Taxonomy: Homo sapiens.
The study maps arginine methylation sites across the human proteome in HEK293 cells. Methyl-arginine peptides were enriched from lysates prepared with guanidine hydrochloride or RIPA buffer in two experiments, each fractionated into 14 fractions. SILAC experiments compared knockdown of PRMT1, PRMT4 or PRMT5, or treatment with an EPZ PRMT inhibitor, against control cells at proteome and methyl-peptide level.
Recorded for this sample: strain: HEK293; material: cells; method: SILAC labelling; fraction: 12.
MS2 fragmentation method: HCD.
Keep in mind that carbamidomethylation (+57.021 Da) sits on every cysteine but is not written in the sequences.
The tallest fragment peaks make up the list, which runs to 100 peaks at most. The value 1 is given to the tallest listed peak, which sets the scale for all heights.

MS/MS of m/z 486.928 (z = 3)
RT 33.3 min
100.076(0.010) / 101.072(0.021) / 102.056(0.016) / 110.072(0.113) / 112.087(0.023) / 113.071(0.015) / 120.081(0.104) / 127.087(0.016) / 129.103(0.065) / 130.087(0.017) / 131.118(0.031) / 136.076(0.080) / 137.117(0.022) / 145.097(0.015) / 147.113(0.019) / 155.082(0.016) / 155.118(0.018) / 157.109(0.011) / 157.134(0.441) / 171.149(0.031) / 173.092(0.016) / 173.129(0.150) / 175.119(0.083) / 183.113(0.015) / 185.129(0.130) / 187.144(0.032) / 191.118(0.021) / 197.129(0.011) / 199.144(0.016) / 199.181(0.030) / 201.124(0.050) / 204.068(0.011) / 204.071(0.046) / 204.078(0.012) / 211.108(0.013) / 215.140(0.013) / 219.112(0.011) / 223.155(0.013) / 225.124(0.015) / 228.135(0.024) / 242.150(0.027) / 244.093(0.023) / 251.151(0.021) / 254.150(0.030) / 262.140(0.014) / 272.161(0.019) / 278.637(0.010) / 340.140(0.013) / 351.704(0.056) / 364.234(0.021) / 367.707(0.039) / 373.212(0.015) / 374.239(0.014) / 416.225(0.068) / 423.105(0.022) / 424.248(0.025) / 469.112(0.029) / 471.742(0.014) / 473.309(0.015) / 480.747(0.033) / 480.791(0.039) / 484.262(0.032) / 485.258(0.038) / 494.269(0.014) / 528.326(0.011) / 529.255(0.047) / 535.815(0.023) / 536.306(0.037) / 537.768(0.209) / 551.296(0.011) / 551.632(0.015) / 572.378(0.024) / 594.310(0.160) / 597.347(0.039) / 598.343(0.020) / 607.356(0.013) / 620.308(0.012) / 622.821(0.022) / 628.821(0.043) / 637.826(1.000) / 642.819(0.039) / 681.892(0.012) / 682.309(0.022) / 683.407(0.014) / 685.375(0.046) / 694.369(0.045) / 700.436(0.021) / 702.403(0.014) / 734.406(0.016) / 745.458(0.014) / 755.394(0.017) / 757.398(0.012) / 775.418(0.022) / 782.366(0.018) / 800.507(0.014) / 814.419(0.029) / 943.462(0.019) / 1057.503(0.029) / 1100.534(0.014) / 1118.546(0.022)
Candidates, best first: {"ALSLNEESLGNRR": "99%"}
Monoisotopic mass: 1457.7587 Da
Share of listed intensity explained: 63%
Backbone bonds with an ion: 8 of 12
Order not shown by the fragments: S8-R12
Peak identities: 175.119 -> y1; 702.403 -> y6; 351.704 -> y6++; 416.225 -> y7++; 480.747 -> y8++; 537.768 -> y9++; 594.310 -> y10++; 637.826 -> y11++; 694.369 -> y12++; 185.129 -> b2; 272.161 -> b3; 157.109 -> y1-H2O; 485.258 -> y4-NH3; 598.343 -> y5-NH3; 685.375 -> y6-NH3; 814.419 -> y7-NH3; 943.462 -> y8-NH3; 471.742 -> y8-H2O++; 1057.503 -> y9-NH3; 529.255 -> y9-NH3++; 628.821 -> y11-H2O++; 254.150 -> b3-H2O; 157.134 -> a2; 173.129 -> int(LS-CO); 183.113 -> int(LS-H2O); 201.124 -> int(LS); 228.135 -> int(LN); 244.093 -> int(NE); 102.056 -> Imm-E; 112.087 -> Imm-R-NH3